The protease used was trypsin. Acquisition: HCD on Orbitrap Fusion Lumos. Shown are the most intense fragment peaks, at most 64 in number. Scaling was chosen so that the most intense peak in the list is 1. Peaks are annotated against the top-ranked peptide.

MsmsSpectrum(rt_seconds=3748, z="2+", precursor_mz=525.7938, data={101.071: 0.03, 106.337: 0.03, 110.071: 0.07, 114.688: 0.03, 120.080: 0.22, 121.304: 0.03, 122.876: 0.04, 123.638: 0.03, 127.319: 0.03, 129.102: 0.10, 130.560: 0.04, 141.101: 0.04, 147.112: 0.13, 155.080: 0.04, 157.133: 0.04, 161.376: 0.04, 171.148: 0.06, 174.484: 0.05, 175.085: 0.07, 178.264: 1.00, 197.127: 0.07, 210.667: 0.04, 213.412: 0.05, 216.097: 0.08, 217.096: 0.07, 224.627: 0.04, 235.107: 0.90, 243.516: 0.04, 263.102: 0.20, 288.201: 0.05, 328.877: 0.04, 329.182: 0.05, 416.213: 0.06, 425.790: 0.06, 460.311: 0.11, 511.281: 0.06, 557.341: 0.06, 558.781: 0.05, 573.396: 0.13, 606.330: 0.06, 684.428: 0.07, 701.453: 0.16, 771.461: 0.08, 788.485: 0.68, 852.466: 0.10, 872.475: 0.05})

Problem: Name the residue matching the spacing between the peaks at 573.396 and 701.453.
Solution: The peaks are 128.057 apart, matching glutamine (Q) with residue mass 128.059.

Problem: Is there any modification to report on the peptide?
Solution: No modifications to list.

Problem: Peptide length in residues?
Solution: It contains 9 residues.

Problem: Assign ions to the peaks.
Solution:
147.112,y1 +K
460.311,y4 +SIL
573.396,y5 +I
701.453,y6 +Q
788.485,y7 +S
263.102,b2 +DF
129.102,y1-H2O
684.428,y6-NH3
771.461,y7-NH3
235.107,a2
216.097,int. SQ
329.182,int. SQI
416.213,int. SQIS
101.071,immonium Q
120.080,immonium F

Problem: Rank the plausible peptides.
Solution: DFSQISILK, near certain

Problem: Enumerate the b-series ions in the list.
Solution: b2.

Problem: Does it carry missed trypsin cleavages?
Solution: Zero.

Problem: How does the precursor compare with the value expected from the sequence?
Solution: The computed m/z is 525.7951; the error is therefore -2.5 ppm.